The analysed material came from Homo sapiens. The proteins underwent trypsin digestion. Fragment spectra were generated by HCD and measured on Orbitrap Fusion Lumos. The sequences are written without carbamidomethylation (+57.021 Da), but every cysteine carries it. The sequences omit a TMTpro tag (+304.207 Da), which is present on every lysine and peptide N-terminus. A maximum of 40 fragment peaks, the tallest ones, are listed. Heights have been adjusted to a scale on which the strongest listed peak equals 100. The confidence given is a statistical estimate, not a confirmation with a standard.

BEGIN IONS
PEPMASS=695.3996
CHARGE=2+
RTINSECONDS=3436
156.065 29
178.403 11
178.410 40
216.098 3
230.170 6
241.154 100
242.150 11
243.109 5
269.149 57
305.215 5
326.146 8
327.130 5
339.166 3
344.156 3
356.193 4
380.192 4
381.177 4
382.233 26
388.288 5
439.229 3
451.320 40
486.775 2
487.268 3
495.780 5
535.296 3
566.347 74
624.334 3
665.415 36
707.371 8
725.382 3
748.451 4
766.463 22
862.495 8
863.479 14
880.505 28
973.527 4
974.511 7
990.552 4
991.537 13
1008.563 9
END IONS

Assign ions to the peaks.
451.32 → y1
566.35 → y2
665.42 → y3
766.46 → y4
624.33 → b3
725.38 → b4
748.45 → y4-H2O
707.37 → b4-H2O
305.22 → intact tag

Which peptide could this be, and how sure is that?
ATM[Oxidation]TVDK (high)

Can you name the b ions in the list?
b3 and b4.

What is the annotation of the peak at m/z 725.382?
Identity of m/z 725.382: b4 - the first 4 residues (ATMT), charge 1+.

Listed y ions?
y1, y2, y3 and y4.